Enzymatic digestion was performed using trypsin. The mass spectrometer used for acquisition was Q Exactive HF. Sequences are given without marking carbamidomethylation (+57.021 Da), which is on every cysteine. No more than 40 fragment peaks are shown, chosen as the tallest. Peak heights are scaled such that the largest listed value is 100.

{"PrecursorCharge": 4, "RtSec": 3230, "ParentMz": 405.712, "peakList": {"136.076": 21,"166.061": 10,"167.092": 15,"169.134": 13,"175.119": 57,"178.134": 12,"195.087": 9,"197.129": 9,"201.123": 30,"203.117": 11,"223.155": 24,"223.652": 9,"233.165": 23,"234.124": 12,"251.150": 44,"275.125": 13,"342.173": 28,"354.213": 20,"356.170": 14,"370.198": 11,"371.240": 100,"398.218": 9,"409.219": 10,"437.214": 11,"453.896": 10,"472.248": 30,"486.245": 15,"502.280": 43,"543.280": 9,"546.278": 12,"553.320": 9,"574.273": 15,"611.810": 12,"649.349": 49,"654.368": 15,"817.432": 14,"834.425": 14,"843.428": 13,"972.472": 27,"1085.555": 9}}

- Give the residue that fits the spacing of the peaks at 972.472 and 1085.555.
  Difference 113.083, in line with leucine or isoleucine (L/I) (residue mass 113.084).

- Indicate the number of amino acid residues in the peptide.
  It contains 13 residues.

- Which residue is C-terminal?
  Arginine, i.e. R.

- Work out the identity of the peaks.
  175.119 y1 +R
371.240 y3 +PV
502.280 y4 +M
649.349 y5 +F
843.428 y7 +GH
972.472 y8 +E
1085.555 y9 +L
543.280 y9^2+
611.810 y10^2+ +H
453.896 y11^3+ +H
398.218 b3 +FLH
834.425 b7
486.245 b8^2+ +H
354.213 y3-17
233.165 a2
167.092 int. GH-28
169.134 int. PV-28
195.087 int. GH
197.129 int. PV
223.155 int. LH-28
251.150 int. LH
275.125 int. HH
437.214 int. HLEG

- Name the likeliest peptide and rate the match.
  FLHHLEGHFMPVR (99%)

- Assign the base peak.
  The ion observed at m/z 371.240 is y3. It represents the last 3 residues (PVR), charge 1+.

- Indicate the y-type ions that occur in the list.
  y1, y3, y4, y5, y7, y8, y9, y10 and y11.